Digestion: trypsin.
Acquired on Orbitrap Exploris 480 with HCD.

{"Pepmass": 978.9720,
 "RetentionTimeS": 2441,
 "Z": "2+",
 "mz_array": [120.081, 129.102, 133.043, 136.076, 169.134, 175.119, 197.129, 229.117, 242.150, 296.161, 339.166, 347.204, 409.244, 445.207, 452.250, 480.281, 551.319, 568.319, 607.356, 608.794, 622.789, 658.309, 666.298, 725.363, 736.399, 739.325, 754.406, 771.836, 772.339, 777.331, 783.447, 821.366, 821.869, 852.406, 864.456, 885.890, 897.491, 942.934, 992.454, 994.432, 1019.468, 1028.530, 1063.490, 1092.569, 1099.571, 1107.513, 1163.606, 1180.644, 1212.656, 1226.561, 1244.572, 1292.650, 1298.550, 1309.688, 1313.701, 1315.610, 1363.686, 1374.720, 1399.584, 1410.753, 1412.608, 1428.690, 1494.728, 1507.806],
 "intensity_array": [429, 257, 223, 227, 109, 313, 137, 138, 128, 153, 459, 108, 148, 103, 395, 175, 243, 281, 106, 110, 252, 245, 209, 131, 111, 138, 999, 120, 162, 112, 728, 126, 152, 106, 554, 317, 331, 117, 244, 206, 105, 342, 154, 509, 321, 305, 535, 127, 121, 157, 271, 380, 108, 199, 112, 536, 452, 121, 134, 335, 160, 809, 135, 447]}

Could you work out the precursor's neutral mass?
1955.929 Da, i.e. (m/z − 1.00728) × 2.

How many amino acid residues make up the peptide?
It contains 17 residues.

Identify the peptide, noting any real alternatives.
LDFSMAEALN[Deamidated]QEFLATR
Match confidence: secure

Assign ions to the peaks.
864.456 y7+; 1163.606 y10+; 1092.569 y9+; 1363.686 y12+; 120.081 imm. F; 1292.650 y11+; 175.119 y1+; 229.117 b2+; 1494.728 y13+; 736.399 y6+; 347.204 y3+; 607.356 y5+; 445.207 b4-H2O+

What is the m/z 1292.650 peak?
Peak m/z 1292.650 -> y11+: the last 11 residues (EALNQEFLATR), charge 1+.